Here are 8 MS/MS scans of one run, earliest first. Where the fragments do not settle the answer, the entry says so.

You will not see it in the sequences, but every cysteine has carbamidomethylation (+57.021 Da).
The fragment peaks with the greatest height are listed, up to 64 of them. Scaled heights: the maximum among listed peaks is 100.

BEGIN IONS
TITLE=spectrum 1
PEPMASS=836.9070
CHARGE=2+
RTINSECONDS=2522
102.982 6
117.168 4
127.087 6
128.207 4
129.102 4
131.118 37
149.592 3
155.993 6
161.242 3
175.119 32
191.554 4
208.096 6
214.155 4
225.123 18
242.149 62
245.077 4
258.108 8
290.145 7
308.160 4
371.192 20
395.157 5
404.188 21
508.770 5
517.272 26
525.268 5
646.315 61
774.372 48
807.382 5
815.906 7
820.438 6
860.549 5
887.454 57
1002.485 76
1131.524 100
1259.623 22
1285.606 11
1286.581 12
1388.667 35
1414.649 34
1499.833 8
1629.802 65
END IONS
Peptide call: LQEK[+42.0106]EDLQELNDR as its M+1 isotope (prob. 99%)
PTMs: acetylation on K4 | Share of listed intensity explained: 63% | Backbone bonds with an ion: 11 of 12 | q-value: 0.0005 | Measured neutral mass: 1671.799 Da (M+1 peak)
Assigned peaks: y1 = 175.119, a2 = 214.155, b2-17 = 225.123, b2 = 242.149, int(ED) = 245.077, int(QE) = 258.108, y2 = 290.145, b3 = 371.192, y3 = 404.188, y4 = 517.272, y5 = 646.315, y6 = 774.372, y7 = 887.454, y8 = 1002.485, y9 = 1131.524

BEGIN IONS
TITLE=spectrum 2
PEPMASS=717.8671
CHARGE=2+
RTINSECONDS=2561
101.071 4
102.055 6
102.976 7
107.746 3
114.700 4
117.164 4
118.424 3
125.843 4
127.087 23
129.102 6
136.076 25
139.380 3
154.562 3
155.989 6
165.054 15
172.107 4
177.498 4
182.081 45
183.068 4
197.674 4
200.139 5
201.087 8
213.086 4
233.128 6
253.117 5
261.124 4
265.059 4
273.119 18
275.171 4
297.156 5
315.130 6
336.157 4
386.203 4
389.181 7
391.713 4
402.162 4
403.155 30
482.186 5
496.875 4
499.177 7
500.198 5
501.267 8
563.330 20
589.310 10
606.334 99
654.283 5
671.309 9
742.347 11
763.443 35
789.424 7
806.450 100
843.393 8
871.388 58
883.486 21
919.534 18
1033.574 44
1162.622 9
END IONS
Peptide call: SNAENISIPK[+43.0058]YR (prob. 40%) or none of these (prob. 60%)
Measured neutral mass: 1433.720 Da
Assigned peaks: imm(E) = 102.055, imm(Y) = 136.076, int(AE) = 201.087, b3 = 273.119, int(NAE) = 315.130, b4 = 402.162, b5-17 = 499.177, y4-17 = 589.310, y4 = 606.334, y6-17 = 789.424, y6 = 806.450, y7 = 919.534, y8 = 1033.574, y9 = 1162.622

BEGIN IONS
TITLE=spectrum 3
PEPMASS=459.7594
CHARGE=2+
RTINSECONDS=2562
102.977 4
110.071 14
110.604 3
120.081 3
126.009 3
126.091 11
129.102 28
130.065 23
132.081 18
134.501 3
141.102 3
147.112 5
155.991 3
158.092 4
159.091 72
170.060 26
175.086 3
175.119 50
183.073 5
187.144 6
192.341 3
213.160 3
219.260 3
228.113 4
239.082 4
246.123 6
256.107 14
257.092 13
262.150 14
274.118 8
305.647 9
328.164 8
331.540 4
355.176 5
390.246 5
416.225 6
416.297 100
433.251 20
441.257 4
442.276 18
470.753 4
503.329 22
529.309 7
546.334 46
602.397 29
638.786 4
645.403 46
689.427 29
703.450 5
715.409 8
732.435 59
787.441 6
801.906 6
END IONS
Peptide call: WSVLK[+43.0058]SR (prob. 90%)
PTMs: carbamylation on K5 | Error: -4.4 ppm | Share of listed intensity explained: 45% | Backbone bonds with an ion: 6 of 6 | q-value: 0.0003 | Measured neutral mass: 917.504 Da
Assigned peaks: y1-17 = 158.092, imm(W) = 159.091, y1 = 175.119, int(VL) = 213.160, a2 = 246.123, b2-18 = 256.107, y2 = 262.150, b2 = 274.118, b3-18 = 355.176, y3-17 = 416.225, y3 = 433.251, y4-17 = 529.309, y4 = 546.334, y5 = 645.403, y6-17 = 715.409, y6 = 732.435

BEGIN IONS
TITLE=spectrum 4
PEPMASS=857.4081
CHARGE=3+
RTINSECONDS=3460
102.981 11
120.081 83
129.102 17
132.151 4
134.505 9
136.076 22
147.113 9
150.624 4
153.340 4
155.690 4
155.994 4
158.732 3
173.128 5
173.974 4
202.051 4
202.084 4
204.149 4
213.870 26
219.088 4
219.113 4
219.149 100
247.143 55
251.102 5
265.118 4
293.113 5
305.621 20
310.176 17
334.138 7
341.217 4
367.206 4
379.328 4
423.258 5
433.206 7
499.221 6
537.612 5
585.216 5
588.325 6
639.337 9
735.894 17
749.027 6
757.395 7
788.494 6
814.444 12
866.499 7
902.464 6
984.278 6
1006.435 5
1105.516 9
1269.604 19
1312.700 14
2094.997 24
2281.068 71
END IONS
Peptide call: VFADYEEYIK[+42.0106]CQDKVSELYK as its M+1 isotope (prob. 90%)
PTMs: acetylation on K10 | Share of listed intensity explained: 53% | Backbone bonds with an ion: 8 of 19 | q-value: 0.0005 | Measured neutral mass: 2569.202 Da (M+1 peak)
Assigned peaks: imm(F) = 120.081, y1-18 = 129.102, imm(Y) = 136.076, y1 = 147.113, int(FA) = 219.113, a2 = 219.149, b2 = 247.143, int(YE-28) = 265.118, int(YE) = 293.113, y2 = 310.176, int(FAD) = 334.138, y3 = 423.258, b4 = 433.206, int(YEEY) = 585.216, y5 = 639.337, y7 = 866.499, y10 = 1269.604

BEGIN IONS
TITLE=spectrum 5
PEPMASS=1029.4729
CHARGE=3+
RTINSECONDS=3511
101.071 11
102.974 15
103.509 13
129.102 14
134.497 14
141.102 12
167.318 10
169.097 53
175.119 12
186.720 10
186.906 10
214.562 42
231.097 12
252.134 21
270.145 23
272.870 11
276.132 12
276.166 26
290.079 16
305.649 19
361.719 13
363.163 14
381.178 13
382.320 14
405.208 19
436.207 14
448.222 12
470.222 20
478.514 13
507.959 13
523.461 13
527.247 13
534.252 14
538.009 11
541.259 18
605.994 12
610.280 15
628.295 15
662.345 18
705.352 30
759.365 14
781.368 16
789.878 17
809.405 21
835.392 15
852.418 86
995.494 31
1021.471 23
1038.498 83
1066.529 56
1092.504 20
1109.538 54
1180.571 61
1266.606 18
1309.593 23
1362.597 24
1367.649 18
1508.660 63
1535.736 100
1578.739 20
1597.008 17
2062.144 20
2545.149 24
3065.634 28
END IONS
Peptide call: EKESATFQCEVAQPATEAAWFK[+43.0058]EETR (prob. 40%) or none of these (prob. 60%)
Measured neutral mass: 3085.397 Da
Assigned peaks: imm(Q) = 101.071, int(PA-28) = 141.102, int(PA) = 169.097, y1 = 175.119, int(TE) = 231.097, int(PAT-18) = 252.134, int(PAT) = 270.145, int(FQ) = 276.132, y2 = 276.166, int(CE) = 290.079, y3 = 405.208, int(FK[+43.0058]E) = 448.222, int(PATEA) = 470.222, b5-18 = 527.247, y4 = 534.252, int(PATEAA) = 541.259, b6-18 = 628.295, y5 = 705.352, y13-17^2 = 781.368, y13^2 = 789.878, y6-17 = 835.392, y6 = 852.418, y7-17 = 1021.471, y7 = 1038.498, y8-17 = 1092.504, y8 = 1109.538, y9 = 1180.571, b12-18 = 1362.597, b13 = 1508.660, y13 = 1578.739

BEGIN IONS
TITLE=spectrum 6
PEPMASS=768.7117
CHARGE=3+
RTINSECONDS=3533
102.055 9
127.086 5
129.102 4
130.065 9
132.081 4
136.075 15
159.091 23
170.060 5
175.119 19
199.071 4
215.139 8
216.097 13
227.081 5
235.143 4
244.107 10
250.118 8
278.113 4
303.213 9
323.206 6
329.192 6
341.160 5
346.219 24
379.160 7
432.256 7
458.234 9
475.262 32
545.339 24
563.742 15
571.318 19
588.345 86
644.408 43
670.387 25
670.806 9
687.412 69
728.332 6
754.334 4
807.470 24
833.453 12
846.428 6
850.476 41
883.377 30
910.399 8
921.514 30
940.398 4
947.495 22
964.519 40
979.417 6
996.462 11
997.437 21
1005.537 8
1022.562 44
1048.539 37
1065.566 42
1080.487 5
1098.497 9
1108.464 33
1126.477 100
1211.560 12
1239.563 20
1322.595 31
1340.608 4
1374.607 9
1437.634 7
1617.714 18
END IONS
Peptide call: WGPPKDDGGSEITNYVLEK[+43.0058]R (prob. 90%)
PTMs: carbamylation on K19 | Error: -2.1 ppm | Share of listed intensity explained: 74% | Backbone bonds with an ion: 13 of 19 | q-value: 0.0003 | Measured neutral mass: 2303.113 Da
Assigned peaks: imm(E) = 102.055, imm(Y) = 136.075, imm(W) = 159.091, y1 = 175.119, int(IT) = 215.139, int(TN) = 216.097, b2 = 244.107, int(NY-28) = 250.118, int(NY) = 278.113, int(PPK) = 323.206, y2-17 = 329.192, b3 = 341.160, y2 = 346.219, int(TNY) = 379.160, y3-17 = 458.234, y3 = 475.262, b11^2 = 563.742, y4-17 = 571.318, y4 = 588.345, y5-17 = 670.387, b13^2 = 670.806, y5 = 687.412, y6-17 = 833.453, y6 = 850.476, b9 = 910.399, y7-17 = 947.495, y7 = 964.519, b10-18 = 979.417, b10 = 997.437, y8-17 = 1048.539, y8 = 1065.566, b11-18 = 1108.464, b11 = 1126.477, a12 = 1211.560, b12 = 1239.563, b13-18 = 1322.595, b13 = 1340.608, b14-17 = 1437.634, b15 = 1617.714

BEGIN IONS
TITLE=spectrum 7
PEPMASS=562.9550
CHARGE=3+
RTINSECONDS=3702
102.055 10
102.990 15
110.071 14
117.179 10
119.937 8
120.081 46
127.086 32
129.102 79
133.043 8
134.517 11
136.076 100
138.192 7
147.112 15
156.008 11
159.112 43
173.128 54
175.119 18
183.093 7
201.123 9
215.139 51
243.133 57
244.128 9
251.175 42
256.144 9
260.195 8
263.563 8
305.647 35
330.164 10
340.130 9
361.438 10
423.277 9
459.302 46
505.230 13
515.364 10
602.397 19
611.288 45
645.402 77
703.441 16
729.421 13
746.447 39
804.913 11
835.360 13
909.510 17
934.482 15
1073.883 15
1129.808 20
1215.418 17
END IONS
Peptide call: IEFDICYTSVLK[+43.0058]R (prob. 90%)
PTMs: carbamylation on K12 | Error: -0.9 ppm | Share of listed intensity explained: 43% | Backbone bonds with an ion: 7 of 12 | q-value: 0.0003 | Measured neutral mass: 1685.843 Da
Assigned peaks: imm(E) = 102.055, imm(F) = 120.081, imm(C(cam)) = 133.043, imm(Y) = 136.076, y1 = 175.119, a2 = 215.139, b2 = 243.133, y3 = 459.302, b4 = 505.230, y5 = 645.402, y6-17 = 729.421, y6 = 746.447, y7 = 909.510

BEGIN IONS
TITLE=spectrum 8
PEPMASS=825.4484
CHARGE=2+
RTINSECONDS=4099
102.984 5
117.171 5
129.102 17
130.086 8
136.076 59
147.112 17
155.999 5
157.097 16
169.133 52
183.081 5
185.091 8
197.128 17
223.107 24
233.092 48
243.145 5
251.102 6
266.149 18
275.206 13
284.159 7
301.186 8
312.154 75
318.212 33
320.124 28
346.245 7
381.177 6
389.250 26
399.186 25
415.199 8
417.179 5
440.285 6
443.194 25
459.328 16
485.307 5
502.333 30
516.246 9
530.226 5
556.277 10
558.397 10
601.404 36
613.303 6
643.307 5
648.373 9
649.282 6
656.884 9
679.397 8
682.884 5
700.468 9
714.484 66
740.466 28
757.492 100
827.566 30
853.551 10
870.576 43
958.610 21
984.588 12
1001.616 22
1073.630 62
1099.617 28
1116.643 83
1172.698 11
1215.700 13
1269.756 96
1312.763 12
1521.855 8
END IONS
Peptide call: YSSPVDMLGVVLAK[+43.0058]K (prob. 90%)
PTMs: carbamylation on K14 | Error: -2.2 ppm | Share of listed intensity explained: 71% | Backbone bonds with an ion: 13 of 14 | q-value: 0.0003 | Measured neutral mass: 1648.882 Da
Assigned peaks: y1-18 = 129.102, y1-17 = 130.086, imm(Y) = 136.076, y1 = 147.112, int(GV) = 157.097, int(PV-28) = 169.133, int(SP) = 185.091, int(PV) = 197.128, a2 = 223.107, b2-18 = 233.092, int(AK[+43.0058]) = 243.145, b2 = 251.102, int(SPV-18) = 266.149, int(SPV) = 284.159, y2-17 = 301.186, int(PVD) = 312.154, y2 = 318.212, b3-18 = 320.124, y3 = 389.250, int(SPVD) = 399.186, b4-18 = 417.179, int(PVDM) = 443.194, y4-17 = 485.307, y4 = 502.333, b5-18 = 516.246, int(PVDML) = 556.277, y5 = 601.404, int(PVDMLG) = 613.303, y12-17^2 = 648.373, b6 = 649.282, y12^2 = 656.884, y6 = 700.468, y7-17 = 740.466, y7 = 757.492, y8-17 = 853.551, y8 = 870.576, y9-17 = 984.588, y9 = 1001.616, y10-17 = 1099.617, y10 = 1116.643, y11 = 1215.700, y12 = 1312.763

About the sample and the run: Species: Mus musculus. The study asks how reduced PABPN1 levels cause muscle wasting by comparing proteome and acetylome of mouse muscles expressing shRNA against PABPN1 with control muscles. Acetylated peptides were enriched with anti-acetyl-lysine beads and analysed alongside total proteomes. Conditions of this sample: genotype: PABPN1 knockdown (shRNA); extract: acetyl-lysine peptide enrichment. Digestion protease: trypsin. Instrument = Q Exactive.